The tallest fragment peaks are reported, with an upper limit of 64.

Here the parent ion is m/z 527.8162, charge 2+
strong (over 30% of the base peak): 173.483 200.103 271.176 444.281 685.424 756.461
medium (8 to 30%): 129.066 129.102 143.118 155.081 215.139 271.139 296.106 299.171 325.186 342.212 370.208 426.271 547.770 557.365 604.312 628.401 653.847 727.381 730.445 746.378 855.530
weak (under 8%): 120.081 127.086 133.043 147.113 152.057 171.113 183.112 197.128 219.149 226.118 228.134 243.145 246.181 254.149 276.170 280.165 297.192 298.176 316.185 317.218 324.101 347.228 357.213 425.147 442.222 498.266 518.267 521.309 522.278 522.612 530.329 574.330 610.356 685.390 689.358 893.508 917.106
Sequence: AGAVAGAIPTVK
Conf.: very high, 99%
Modified residues: none | Formula: C47H83N13O14 | Theoretical neutral mass: 1053.6182 Da | Explained intensity: 60% | Backbone bonds with an ion: 10 of 11 | Protein match: Uncharacterized protein (CHLRE_01g061077v5, A8JCS8) | Protein positions: 59-70 | Species: Chlamydomonas reinhardtii | Precursor neutral mass: 1053.618 Da | Peptide ends: one end was not made by the enzyme | Stretches of unproven order: A1-G2
Peak labels:
129.066: b2
129.102: y1-H2O
143.118: internal AV-CO
147.113: y1
171.113: internal AV
200.103: b3
228.134: internal GAV
246.181: y2
271.176: a4
280.165: internal PTV-H2O
298.176: internal PTV
299.171: b4
342.212: a5
347.228: y3
370.208: b5
426.271: y4-H2O
444.281: y4
498.266: b7
557.365: y5
628.401: y6
685.424: y7
756.461: y8
855.530: y9

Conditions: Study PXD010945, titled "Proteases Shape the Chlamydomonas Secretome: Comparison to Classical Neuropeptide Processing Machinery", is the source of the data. The sample under study is from Chlamydomonas reinhardtii. Sample conditions: material: soluble secretome of mating gametes; extract: SDS-PAGE gel slice, tryptic digest. Proteins were cut into peptides with trypsin. The spectra come from Orbitrap Fusion, and fragmentation was by HCD.